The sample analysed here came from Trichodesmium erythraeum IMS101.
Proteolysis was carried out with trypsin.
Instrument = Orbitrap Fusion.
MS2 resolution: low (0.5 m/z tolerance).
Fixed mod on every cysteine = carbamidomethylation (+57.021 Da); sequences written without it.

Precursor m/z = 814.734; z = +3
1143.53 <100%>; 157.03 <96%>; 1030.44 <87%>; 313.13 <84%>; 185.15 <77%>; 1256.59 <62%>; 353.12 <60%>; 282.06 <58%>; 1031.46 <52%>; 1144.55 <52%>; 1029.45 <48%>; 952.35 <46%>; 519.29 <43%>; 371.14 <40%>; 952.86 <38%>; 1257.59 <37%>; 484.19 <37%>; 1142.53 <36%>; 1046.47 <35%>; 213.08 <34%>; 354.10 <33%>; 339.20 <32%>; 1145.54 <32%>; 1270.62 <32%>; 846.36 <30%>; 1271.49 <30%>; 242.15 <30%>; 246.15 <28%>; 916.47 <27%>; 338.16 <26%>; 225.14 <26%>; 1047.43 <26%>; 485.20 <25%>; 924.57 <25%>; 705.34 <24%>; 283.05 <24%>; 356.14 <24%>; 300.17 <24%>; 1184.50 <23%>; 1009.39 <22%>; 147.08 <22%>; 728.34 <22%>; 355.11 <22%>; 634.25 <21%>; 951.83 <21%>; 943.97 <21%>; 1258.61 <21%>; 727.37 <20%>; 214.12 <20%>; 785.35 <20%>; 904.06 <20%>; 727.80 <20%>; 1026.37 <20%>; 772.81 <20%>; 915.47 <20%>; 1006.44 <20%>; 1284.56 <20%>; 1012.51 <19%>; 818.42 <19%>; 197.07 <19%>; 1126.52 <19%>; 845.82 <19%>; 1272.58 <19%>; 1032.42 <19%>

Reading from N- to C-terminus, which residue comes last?
Lysine, i.e. K.

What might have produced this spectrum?
AIQLNPDFSWSHNNLADCLVK (prob. 99%)

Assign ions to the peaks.
147.08 y1
157.03 a2 or b3^2
185.15 b2
246.15 y2
313.13 b3
519.29 y4
634.25 y5
705.34 y6
772.81 y13^2
818.42 y7
846.36 y14^2
915.47 y8-17
952.35 y16^2
1009.39 y17^2
1046.47 y9
1047.43 y9 iso1
1270.62 y11
1271.49 y11 iso1

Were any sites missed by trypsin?
None present.